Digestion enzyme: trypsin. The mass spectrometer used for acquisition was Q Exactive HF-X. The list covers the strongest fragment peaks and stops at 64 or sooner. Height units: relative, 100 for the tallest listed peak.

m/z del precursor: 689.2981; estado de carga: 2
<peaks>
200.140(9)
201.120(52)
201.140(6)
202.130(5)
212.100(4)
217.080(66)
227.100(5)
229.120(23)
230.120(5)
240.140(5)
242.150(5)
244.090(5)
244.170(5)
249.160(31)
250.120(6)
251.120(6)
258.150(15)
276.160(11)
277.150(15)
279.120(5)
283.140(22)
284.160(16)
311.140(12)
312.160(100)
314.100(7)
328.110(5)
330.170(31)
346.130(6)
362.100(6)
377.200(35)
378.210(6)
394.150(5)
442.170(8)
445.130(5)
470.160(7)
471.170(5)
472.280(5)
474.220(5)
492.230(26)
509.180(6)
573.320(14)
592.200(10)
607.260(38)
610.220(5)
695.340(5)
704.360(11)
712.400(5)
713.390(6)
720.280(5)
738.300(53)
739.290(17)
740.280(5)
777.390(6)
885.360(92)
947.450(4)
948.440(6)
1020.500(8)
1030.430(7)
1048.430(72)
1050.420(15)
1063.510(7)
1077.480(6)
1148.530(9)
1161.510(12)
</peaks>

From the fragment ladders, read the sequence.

The precursor's neutral mass is 1376.582 Da, given m/z 689.2981 and charge 2+.

y series, C-terminal residue first, counted from water plus a proton (19.018):
y2 276.160: +257.142 = a gap consistent with E + K, or R + T
y3 377.200: +101.040 = T
y4 492.230: +115.030 = D
y5 607.260: +115.030 = D
y6 738.300: +131.040 = M
y7 885.360: +147.060 = F
y8 1048.430: +163.070 = Y
y9 1161.510: +113.080 = L/I
What remains between the final y ion and the whole peptide (MH+)? 216.08 = a gap consistent with C + L/I, or D + T, or E + S

We read the b series from the N-terminus, starting from a proton (1.007):
b2 217.080: +216.073 = a gap consistent with D + T, or E + S
b3 330.170: +113.090 = L/I

Putting the steps together: (216.073 Da)LYFMDDT(257.142 Da). This is not a full sequence. L stands for leucine or isoleucine, which have the same mass.

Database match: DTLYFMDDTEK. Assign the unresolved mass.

DT weighs 216.075, for the gap of 216.073.
EK weighs 257.138, for the gap of 257.142.
Total: 1376.581 Da calculated, 1376.582 Da from the precursor.

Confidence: 0.99
Identified fragments:
* 276.160 = y2 +EK
* 377.200 = y3 +T
* 492.230 = y4 +D
* 607.260 = y5 +D
* 738.300 = y6 +M
* 885.360 = y7 +F
* 1048.430 = y8 +Y
* 1161.510 = y9 +L
* 217.080 = b2 +DT
* 330.170 = b3 +L
* 258.150 = y2-H2O
* 474.220 = y4-H2O
* 720.280 = y6-H2O
* 1030.430 = y8-H2O
* 312.160 = b3-H2O
* 311.140 = internal YF
* 362.100 = internal MDD